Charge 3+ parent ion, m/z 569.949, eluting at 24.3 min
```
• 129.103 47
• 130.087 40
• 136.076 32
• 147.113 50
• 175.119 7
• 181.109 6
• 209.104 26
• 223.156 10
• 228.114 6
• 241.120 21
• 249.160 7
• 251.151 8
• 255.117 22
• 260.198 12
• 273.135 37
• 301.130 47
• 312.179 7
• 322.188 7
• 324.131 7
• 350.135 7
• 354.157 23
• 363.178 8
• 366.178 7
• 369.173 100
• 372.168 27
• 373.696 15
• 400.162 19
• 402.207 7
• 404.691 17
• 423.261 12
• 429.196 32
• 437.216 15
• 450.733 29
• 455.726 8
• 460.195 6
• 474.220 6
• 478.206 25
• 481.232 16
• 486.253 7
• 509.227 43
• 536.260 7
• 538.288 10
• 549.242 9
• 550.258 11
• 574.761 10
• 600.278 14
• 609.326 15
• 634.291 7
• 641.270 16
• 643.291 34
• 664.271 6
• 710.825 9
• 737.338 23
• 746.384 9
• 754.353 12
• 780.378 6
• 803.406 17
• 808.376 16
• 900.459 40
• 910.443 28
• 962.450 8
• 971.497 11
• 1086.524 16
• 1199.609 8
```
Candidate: HYAHIDAPGHADYIK (99%)
Mods: none
Formula: C78H110N22O22
Theoretical neutral mass: 1706.8165 Da
Share of listed intensity explained: 82%
Backbone bonds with an ion: 13 of 14
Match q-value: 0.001
Precursor neutral mass: 1706.825 Da
Order not shown by the fragments: H1-Y2
Fragment assignments:
y1	147.113
y2	260.198
y3	423.261
y4	538.288
y5	609.326
y6	746.384
y6 2+	373.696
y7	803.406
y7 2+	402.207
y8	900.459
y8 2+	450.733
y9	971.497
y9 2+	486.253
y10	1086.524
y11	1199.609
b2	301.130
b3	372.168
b4	509.227
b4 2+	255.117
b6	737.338
b6 2+	369.173
b7	808.376
b7 2+	404.691
b9	962.450
b10 2+	550.258
b12 2+	643.291
y1-H2O	129.103
y1-NH3	130.087
b3-H2O	354.157
b12-H2O 2+	634.291
a2	273.135
a4	481.232
a7	780.378
int AH-CO	181.109
int AH	209.104
int HI-CO	223.156
int HI	251.151
int AHI	322.188
int HAD	324.131
int ADY	350.135
int APGH	363.178
int HID	366.178
int AHID	437.216
int PGHAD	478.206
int PGHADY	641.270
Imm-Y	136.076

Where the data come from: Conditions of this sample: material: groundwater filter biomass (0.2 µm); setting: karstic carbonate rock aquifer groundwater; extract: phenol-chloroform protein extract, in-gel tryptic digest. Digestion protease: trypsin. MS instrument: Q Exactive HF | fragmentation: HCD.